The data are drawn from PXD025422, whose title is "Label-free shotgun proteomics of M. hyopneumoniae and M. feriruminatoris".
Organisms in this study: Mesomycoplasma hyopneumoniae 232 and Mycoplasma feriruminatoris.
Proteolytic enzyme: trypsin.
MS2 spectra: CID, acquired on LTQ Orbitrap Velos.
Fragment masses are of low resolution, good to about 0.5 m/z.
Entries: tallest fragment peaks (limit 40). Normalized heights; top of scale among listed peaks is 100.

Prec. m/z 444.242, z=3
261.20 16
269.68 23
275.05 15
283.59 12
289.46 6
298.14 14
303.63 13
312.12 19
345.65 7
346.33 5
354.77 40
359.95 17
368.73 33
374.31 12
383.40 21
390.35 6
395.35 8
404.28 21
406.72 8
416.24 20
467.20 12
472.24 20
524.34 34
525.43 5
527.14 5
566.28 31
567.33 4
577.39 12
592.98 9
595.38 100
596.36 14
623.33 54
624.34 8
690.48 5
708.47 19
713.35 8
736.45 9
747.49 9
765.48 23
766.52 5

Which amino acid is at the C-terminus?
It is lysine (K).

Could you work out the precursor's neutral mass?
In daltons, 1329.704, from (m/z − 1.00728) × 3.

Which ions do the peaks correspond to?
524.34 -> y4, 595.38 -> y5 +A, 708.47 -> y6 +I, 354.77 -> y6^2, 765.48 -> y7 +G, 383.40 -> y7^2, 467.20 -> b5, 566.28 -> b6 +V, 283.59 -> b6^2, 623.33 -> b7 +G, 312.12 -> b7^2, 736.45 -> b8 +I, 368.73 -> b8^2, 404.28 -> b9^2 +A, 592.98 -> b12^2 +TYI, 577.39 -> y5-H2O, 690.48 -> y6-H2O, 747.49 -> y7-H2O, 359.95 -> b8-H2O^2, 395.35 -> b9-H2O^2, 525.43 -> y4 M+1, 567.33 -> b6 M+1, 596.36 -> y5 M+1, 624.34 -> b7 M+1, 766.52 -> y7 M+1

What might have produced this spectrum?
AHGSNVGIATYIK (prob. 0.99)

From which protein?
Phosphoglycerate kinase (pgk, Q7WZ28, Mesomycoplasma hyopneumoniae), residues 162 to 174.

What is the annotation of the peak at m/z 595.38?
m/z 595.38 represents y5, namely the last 5 residues (ATYIK), charge 1+.